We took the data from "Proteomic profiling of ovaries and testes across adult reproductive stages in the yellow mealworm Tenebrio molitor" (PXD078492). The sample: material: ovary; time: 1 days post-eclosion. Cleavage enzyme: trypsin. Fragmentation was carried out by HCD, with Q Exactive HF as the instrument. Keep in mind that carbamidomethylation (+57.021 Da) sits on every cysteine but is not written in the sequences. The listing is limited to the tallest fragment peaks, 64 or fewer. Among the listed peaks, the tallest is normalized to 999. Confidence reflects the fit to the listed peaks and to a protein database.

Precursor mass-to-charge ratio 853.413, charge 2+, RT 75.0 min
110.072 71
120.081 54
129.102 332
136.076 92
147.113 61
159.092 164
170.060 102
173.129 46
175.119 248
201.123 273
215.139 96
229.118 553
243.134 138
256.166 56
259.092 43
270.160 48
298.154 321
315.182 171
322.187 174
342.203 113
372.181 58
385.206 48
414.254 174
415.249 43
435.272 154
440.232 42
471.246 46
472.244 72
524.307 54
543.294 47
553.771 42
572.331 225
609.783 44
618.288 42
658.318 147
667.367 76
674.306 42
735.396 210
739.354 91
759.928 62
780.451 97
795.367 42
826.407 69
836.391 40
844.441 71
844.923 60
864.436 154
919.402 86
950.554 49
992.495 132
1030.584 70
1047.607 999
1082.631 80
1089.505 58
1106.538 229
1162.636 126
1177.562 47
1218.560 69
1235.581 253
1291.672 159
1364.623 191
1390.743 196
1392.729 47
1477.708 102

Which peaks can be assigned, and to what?
y1 +R (175.119) | y2 +F (322.187) | y3 +L (435.272) | y4 +H (572.331) | y5 +Y (735.396) | y6 +E (864.436) | y7 +Q (992.495) | y8 +N (1106.538) | y8++ (553.771) | y9 +E (1235.581) | y9++ (618.288) | y10 +E (1364.623) | y11 +L (1477.708) | y11++ (739.354) | b2 +VE (229.118) | b3 +L (342.203) | b4 +E (471.246) | y8-NH3 (1089.505) | y9-NH3 (1218.560) | y9-NH3++ (609.783) | y10-NH3++ (674.306) | y12-NH3++ (795.367) | a2 (201.123) | int. EL-CO (215.139) | int. EL (243.134) | int. EE (259.092) | H immonium (110.072) | F immonium (120.081) | Y immonium (136.076)

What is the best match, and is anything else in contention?
VELEENQEYHLFR, very strong
Probably co-isolated: WKVEDPGIINLQHR/2 at m/z 852.96, with b2 (315.182) | b4 (543.294) | b5 (658.318) | y5 (667.367) | y6 (780.451) | y8 (950.554) | y9 (1047.607) | y10 (1162.636) | y11 (1291.672) | y12 (1390.743)